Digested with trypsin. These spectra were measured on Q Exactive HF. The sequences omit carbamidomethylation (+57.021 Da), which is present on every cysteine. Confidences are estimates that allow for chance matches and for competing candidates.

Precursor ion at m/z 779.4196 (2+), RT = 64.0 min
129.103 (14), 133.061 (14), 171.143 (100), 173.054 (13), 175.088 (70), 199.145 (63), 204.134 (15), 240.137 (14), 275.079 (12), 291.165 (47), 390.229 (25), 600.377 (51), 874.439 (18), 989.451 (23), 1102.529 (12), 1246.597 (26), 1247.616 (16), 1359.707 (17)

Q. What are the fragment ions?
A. b2 at 199.145 | y6 at 600.377 | y3 at 291.165 | y12 at 1246.597 | y4 at 390.229 | y8 at 874.439 | y13 at 1359.707 | y2 at 204.134 | y1-H2O at 129.103 | internal CN at 275.079

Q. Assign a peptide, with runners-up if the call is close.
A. VVIGSLDCNPIVSGK (very high, 99%)

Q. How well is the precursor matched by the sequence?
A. Error +0.9 ppm vs. calculated m/z 779.4189.

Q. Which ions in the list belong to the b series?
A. b2.